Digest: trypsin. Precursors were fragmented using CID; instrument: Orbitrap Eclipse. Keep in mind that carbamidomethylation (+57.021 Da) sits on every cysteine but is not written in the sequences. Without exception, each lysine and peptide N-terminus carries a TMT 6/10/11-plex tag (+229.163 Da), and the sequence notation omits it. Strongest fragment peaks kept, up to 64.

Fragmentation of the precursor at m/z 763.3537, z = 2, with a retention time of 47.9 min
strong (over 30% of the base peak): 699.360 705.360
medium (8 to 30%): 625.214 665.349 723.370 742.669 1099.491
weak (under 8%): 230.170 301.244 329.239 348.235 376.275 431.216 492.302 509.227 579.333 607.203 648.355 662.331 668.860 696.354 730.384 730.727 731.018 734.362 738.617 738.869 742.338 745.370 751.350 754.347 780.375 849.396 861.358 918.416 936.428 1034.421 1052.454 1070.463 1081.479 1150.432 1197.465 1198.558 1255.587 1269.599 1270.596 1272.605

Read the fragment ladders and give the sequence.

The 2+ precursor at m/z 763.3537 corresponds to a neutral mass of 1524.693 Da.

Reading the y ions from the C-terminus, with water plus a proton (19.018) as the start:
y1 376.275: +357.257 = K(+229.16)
y3 665.349: +289.074 = perhaps C(+57.02) + E (order unknown)
y4 780.375: +115.026 = D
y? 1197.465: +417.090 = a stretch that the mass alone does not identify
Mass difference, last y ion to MH+: 328.24 = V with the terminal +229.16

Series: b; read from: N-terminus; start: a proton (1.007):
b1 329.239: +328.232 = V with the terminal +229.16
b2 492.302: +163.063 = Y
b3 579.333: +87.031 = S
b? 861.358: +282.025 = a stretch that the mass alone does not identify
b? 1150.432: +289.074 = perhaps C(+57.02) + E (order unknown)
Delta (MH+ - H2O - last b): 357.26 = K(+229.16)

From b 579.333, y 780.375 and the neutral mass: 167.00 = S(+79.97)

Combined: VYSS[Phospho]D[gap 289.074]K. These steps give only the mass of each gap.

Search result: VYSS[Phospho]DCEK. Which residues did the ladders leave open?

289.074 Da is C[Carbamidomethyl]E, whose residues add up to 289.073.
Whole peptide: calculated 1524.694 Da, measured 1524.693.

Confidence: secure
Identified fragments: 376.275: y1, 665.349: y3, 780.375: y4, 1197.465: y7, 329.239: b1, 492.302: b2, 579.333: b3, 861.358: b5, 1150.432: b7, 849.396: y5-H3PO4, 936.428: y6-H3PO4, 1099.491: y7-H3PO4, 648.355: b4-H3PO4, 1052.454: b7-H3PO4, 301.244: a1, 754.347: precursor-H2O++, 230.170: tag ion